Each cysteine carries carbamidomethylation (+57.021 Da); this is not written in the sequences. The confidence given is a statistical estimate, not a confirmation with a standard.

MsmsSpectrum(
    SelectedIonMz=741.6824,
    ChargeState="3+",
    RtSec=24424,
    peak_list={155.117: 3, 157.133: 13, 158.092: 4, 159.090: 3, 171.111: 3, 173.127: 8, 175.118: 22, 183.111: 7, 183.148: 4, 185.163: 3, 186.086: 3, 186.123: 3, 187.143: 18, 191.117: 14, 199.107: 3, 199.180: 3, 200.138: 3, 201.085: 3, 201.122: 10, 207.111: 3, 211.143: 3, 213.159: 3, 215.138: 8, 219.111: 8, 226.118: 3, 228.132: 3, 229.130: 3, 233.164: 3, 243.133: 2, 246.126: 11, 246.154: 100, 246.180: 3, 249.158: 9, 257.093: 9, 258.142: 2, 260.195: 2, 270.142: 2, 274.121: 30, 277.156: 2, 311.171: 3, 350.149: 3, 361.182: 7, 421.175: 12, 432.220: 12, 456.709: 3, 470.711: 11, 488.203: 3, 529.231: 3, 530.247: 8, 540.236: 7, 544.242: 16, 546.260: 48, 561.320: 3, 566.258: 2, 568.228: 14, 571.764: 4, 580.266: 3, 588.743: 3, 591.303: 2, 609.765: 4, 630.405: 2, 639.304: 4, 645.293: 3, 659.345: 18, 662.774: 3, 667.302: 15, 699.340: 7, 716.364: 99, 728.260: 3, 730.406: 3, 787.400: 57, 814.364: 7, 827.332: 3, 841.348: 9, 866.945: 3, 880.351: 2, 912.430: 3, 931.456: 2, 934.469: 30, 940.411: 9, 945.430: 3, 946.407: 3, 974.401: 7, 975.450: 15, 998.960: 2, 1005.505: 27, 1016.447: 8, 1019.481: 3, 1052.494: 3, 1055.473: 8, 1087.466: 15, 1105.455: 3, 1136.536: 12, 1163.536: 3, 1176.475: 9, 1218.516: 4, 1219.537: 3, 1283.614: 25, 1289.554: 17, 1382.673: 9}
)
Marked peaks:
mz,ion
158.092,y1-NH3
171.111,int(GL)
173.127,int(SL-CO)
175.118,y1
183.111,int(SL-H2O)
186.086,int(NA)
191.117,int(AF-CO)
200.138,int(LN-CO)
201.122,int(SL)
219.111,int(AF)
228.132,int(LN)
229.130,y2-NH3
246.126,a2
246.154,y2
274.121,b2
350.149,int(FMA)
361.182,y3
421.175,b7++
432.220,y4
470.711,b8++
529.231,y5-NH3
544.242,b9++
546.260,y5
609.765,b10++
659.345,y6
699.340,y7-NH3
716.364,y7
787.400,y8
841.348,b7
934.469,y9
940.411,b8
975.450,y18++
1005.505,y10
1016.447,b19-NH3++
1055.473,y19++
1087.466,b9
1136.536,y11
1218.516,b10
1283.614,y12
1289.554,b11
1382.673,y13
Proposed peptide: ICSLDDHVFMAFAGLNADAR
Est. probability: 99%
Bond coverage: 15 of 19 | Protein: Proteasome subunit alpha type (TRIADDRAFT_38177, B3S6N2) | Residues: 65-84 | Observed mass: 2222.025 Da

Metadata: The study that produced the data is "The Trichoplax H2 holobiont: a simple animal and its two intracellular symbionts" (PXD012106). The sample was obtained from Trichoplax sp. H2. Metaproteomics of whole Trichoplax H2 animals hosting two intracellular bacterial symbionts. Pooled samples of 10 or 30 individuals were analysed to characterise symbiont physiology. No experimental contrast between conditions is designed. Experimental condition: material: whole animals. enzyme=trypsin. Note that the data were acquired on Q Exactive with HCD fragmentation.